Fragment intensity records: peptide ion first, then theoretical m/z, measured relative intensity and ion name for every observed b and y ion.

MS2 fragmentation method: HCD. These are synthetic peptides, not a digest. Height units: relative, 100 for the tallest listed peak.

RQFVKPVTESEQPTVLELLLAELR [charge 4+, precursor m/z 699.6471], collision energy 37
```text
> 175.119 35 [y1],
> 285.167 5 [b2],
> 288.203 54 [y2],
> 417.246 28 [y3],
> 488.283 85 [y4],
> 531.304 26 [b4],
> 543.286 14 [b14³⁺],
> 586.825 9 [b10²⁺],
> 601.367 100 [y5],
> 651.346 28 [b11²⁺],
> 659.399 25 [b5],
> 714.451 59 [y6],
> 715.375 73 [b12²⁺],
> 814.426 36 [b14²⁺],
> 827.535 51 [y7],
> 863.960 40 [b15²⁺],
> 920.502 10 [b16²⁺],
> 920.507 10 [y16²⁺],
> 956.568 45 [b8],
> 956.578 45 [y8],
> 985.023 17 [b17²⁺],
> 1069.662 31 [y9],
> 1301.685 8 [b11],
> 1429.743 16 [b12]
```

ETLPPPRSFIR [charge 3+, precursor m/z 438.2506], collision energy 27
```text
> 175.119 3 [y1],
> 231.098 2 [b2],
> 388.232 4 [y6²⁺],
> 436.759 39 [y7²⁺],
> 485.285 100 [y8²⁺],
> 541.827 17 [y9²⁺],
> 592.351 3 [y10²⁺]
```

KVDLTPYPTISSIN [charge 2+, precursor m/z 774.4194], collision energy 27
```text
> 133.061 12 [y1],
> 228.171 4 [b2],
> 246.145 23 [y2],
> 333.177 6 [y3],
> 343.198 15 [b3],
> 420.209 16 [y4],
> 456.282 45 [b4],
> 457.753 7 [b8²⁺],
> 508.277 21 [b9²⁺],
> 533.293 6 [y5],
> 557.329 82 [b5],
> 564.819 31 [b10²⁺],
> 608.335 20 [b11²⁺],
> 634.341 31 [y6],
> 651.851 11 [b12²⁺],
> 654.382 4 [b6],
> 708.393 8 [b13²⁺],
> 731.393 39 [y7],
> 817.445 100 [b7],
> 894.457 4 [y8],
> 914.498 5 [b8],
> 991.509 24 [y9],
> 1015.546 40 [b9],
> 1092.557 7 [y10],
> 1128.630 51 [b10],
> 1215.662 17 [b11],
> 1302.694 24 [b12]
```

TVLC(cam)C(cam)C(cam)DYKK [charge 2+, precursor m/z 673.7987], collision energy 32
```text
> 147.113 25 [y1],
> 201.123 81 [b2],
> 275.208 9 [y2],
> 314.207 14 [b3],
> 438.271 20 [y3],
> 517.199 30 [y7²⁺],
> 553.298 9 [y4],
> 573.741 85 [y8²⁺],
> 623.275 14 [y9²⁺],
> 713.329 14 [y5],
> 873.359 42 [y6],
> 1033.390 69 [y7],
> 1146.474 100 [y8]
```

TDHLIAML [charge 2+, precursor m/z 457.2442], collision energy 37
```text
> 132.102 61 [y1],
> 263.142 10 [y2],
> 354.141 100 [b3],
> 467.225 71 [b4],
> 580.309 30 [b5],
> 651.346 26 [b6]
```